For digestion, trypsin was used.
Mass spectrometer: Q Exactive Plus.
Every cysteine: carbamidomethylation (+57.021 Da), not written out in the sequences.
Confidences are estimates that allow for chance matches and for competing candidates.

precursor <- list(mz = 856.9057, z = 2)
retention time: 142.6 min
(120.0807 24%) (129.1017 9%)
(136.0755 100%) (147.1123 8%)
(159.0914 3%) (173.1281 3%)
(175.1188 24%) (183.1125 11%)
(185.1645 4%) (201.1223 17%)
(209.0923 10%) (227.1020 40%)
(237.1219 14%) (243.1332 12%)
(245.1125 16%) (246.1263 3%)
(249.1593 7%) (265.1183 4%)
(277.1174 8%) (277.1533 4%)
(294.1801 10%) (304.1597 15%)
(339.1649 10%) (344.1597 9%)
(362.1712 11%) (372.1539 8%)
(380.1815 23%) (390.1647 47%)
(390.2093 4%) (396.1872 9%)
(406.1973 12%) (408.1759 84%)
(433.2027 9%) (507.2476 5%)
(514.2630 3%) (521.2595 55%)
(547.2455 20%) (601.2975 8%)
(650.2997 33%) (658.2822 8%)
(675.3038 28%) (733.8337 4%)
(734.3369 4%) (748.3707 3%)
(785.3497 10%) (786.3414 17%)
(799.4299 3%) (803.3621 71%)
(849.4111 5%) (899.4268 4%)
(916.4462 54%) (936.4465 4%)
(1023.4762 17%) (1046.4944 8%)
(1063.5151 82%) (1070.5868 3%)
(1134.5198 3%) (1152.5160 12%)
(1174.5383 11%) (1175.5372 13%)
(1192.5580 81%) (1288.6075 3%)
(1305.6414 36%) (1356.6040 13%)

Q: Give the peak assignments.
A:
120.08 immonium F
136.08 immonium Y
175.12 y1
227.10 b2-H2O
237.12 internal-TY-CO
243.13 internal-LE
245.11 b2
249.16 internal-YL-CO
265.12 internal-TY
277.12 internal-EF
277.15 internal-YL
304.16 y2
380.18 a3
390.16 b3-H2O
406.20 internal-YLE
408.18 b3
433.20 y3
507.25 internal-TYLE
521.26 b4
547.25 y4
650.30 b5
658.28 y5-NH3
675.30 y5
785.35 y6-H2O
786.34 y6-NH3
803.36 y6
899.43 y7-NH3
916.45 y7
1046.49 y8-NH3
1063.52 y8
1174.54 y9-H2O
1175.54 y9-NH3
1192.56 y9
1288.61 y10-NH3
1305.64 y10

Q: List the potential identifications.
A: (ac)-TTYLEFIQQNEER
Probability correct: 90%

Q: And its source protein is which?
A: Protein transport protein Sec23A (Sec23a, Q01405), residues 2 to 14.

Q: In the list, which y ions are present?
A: y1, y2, y3, y4, y5, y6, y7, y8, y9 and y10.